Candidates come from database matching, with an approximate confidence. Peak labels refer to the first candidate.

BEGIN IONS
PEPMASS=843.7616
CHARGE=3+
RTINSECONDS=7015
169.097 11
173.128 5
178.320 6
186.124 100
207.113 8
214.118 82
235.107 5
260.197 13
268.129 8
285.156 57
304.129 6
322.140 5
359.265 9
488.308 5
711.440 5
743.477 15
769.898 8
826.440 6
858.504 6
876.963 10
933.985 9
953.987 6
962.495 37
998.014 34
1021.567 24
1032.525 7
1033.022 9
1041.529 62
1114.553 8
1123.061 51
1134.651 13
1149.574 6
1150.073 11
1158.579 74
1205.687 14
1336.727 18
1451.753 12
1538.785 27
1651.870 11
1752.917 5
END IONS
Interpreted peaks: 260.197 [y2]; 359.265 [y3]; 488.308 [y4]; 743.477 [y6]; 858.504 [y7]; 1021.567 [y8]; 1134.651 [y9]; 1205.687 [y10]; 1336.727 [y11]; 1451.753 [y12]; 1538.785 [y13]; 769.898 [y13^2]; 1651.870 [y14]; 826.440 [y14^2]; 1752.917 [y15]; 876.963 [y15^2]; 933.985 [y16^2]; 962.495 [y17^2]; 998.014 [y18^2]; 1041.529 [y19^2]; 1123.061 [y20^2]; 1158.579 [y21^2]; 214.118 [b2]; 285.156 [b3]; 953.987 [y17-NH3^2]; 1032.525 [y19-H2O^2]; 1033.022 [y19-NH3^2]; 1114.553 [y20-NH3^2]; 1149.574 [y21-H2O^2]; 1150.073 [y21-NH3^2]; 268.129 [b3-NH3]; 186.124 [a2]; 207.113 [internal AY-CO]; 235.107 [internal AY]; 304.129 [internal AYS-H2O]; 322.140 [internal AYS]
Matches:
- NVAYSAGNTLSDMAIYDRVEVLK (99%)
PTMs: none
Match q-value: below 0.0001
Neutral mass: 2528.263 Da
Stretches of unproven order: N1-V2, R18-V19, L22-K23

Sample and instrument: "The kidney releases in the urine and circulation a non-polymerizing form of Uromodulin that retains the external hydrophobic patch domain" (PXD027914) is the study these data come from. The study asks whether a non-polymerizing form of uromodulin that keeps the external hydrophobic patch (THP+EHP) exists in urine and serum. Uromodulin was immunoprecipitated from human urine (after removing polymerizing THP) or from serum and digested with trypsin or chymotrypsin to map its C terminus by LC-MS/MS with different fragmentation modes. Enzyme: trypsin. The method of fragmentation was HCD.